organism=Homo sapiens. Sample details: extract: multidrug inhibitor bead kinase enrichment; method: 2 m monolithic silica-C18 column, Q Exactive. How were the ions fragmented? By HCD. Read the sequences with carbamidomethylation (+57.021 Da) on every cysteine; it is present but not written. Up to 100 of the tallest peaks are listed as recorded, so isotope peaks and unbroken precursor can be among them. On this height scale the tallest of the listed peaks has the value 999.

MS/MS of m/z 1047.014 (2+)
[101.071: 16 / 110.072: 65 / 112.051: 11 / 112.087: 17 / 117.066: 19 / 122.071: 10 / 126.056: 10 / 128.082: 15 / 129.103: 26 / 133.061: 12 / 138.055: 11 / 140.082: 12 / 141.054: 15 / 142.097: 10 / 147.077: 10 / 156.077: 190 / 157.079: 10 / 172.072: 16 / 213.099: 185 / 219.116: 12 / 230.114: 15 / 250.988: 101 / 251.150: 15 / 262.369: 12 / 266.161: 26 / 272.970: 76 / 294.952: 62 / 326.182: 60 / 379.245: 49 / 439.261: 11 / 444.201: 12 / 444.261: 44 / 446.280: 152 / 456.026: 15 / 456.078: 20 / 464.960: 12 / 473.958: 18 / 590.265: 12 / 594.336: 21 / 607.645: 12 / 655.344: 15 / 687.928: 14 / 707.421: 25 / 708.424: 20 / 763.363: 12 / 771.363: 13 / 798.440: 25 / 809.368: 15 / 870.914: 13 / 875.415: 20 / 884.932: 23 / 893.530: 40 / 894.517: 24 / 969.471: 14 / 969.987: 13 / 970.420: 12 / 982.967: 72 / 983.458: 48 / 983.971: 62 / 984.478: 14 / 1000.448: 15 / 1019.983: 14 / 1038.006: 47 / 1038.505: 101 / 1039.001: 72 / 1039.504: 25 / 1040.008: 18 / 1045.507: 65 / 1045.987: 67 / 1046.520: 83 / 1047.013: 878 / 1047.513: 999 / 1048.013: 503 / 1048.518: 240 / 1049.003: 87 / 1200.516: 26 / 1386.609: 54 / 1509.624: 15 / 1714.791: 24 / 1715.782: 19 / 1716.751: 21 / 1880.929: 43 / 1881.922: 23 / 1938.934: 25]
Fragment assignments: 156.077 = y1 | 213.099 = y2 | 326.182 = y3 | 439.261 = y4 | 655.344 = y6 | 1200.516 = y11 | 1386.609 = y13 | 1714.791 = y16 | 982.967 = y18(2+) | 266.161 = b2 | 379.245 = b3 | 594.336 = b5 | 707.421 = b6 | 893.530 = b8 | 1880.929 = b17 | 969.471 = b18(2+) | 875.415 = b16-H2O(2+) | 1038.006 = prec-H2O(2+) | 1038.505 = prec-NH3(2+) | 1047.013 = prec(2+) | 251.150 = int. HI | 101.071 = imm(Q) | 110.072 = imm(H) | 157.079 = y1 13C | 708.424 = b6 13C | 1039.001 = prec-NH3(2+) 13C | 1039.504 = prec-NH3(2+) 13C2 | 1040.008 = prec-NH3(2+) 13C3 | 1047.513 = prec(2+) 13C | 1048.013 = prec(2+) 13C2 | 1048.518 = prec(2+) 13C3 | 1715.782 = y16 13C | 1881.922 = b17 13C
Suggested sequence: KHISQISVAEDDDESLLGH [99%]
Modified residues: none
Chemical formula: C88H141N25O34
Theoretical neutral mass: 2092.0073 Da
Intensity explained: 73%
Protein's organism: Homo sapiens
Neutral mass: 2092.013 Da